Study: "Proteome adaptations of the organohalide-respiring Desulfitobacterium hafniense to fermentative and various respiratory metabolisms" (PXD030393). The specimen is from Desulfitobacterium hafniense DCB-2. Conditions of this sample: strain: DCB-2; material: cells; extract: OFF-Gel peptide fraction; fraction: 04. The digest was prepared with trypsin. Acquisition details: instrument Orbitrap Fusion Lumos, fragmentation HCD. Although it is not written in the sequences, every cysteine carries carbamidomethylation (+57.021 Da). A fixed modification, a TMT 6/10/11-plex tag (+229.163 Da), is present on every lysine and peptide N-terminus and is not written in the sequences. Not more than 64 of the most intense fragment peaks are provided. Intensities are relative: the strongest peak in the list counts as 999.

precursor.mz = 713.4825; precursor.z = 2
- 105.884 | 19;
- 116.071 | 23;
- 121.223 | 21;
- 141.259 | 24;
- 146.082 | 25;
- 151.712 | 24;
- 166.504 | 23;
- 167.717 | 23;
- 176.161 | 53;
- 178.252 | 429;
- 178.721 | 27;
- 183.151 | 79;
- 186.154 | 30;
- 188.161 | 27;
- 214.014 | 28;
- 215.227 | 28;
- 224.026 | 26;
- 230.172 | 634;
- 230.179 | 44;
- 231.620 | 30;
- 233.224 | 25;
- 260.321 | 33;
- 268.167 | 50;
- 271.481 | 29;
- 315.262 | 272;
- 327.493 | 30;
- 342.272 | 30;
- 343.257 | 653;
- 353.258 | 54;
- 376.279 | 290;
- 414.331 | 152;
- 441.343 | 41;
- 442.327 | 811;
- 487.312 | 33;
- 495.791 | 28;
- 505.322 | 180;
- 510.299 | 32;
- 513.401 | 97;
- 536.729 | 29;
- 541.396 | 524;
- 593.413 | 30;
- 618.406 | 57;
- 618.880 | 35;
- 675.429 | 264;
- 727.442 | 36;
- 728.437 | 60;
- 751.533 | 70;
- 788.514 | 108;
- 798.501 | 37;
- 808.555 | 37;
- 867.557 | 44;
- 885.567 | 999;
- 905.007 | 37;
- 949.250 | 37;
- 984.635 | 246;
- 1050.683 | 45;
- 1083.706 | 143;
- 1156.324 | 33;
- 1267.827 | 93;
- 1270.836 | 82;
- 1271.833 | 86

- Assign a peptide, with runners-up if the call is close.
  LVVPIGLEK
Est. probability: 99%

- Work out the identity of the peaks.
  376.279 -> y1; 505.322 -> y2; 618.406 -> y3; 675.429 -> y4; 788.514 -> y5; 885.567 -> y6; 984.635 -> y7; 1083.706 -> y8; 343.257 -> b1; 442.327 -> b2; 541.396 -> b3; 751.533 -> b5; 808.555 -> b6; 1050.683 -> b8; 487.312 -> y2-H2O; 867.557 -> y6-H2O; 315.262 -> a1; 414.331 -> a2; 513.401 -> a3; 268.167 -> internal-PIG; 510.299 -> internal-PIGLE; 230.172 -> cleaved tag

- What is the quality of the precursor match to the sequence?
  Calculation gives m/z 713.4759, hence an error of +9.3 ppm.

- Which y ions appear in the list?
  y1, y2, y3, y4, y5, y6, y7 and y8.

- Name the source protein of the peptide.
  Uncharacterized protein (Dhaf_2823, B8FXC8), residues 149 to 157.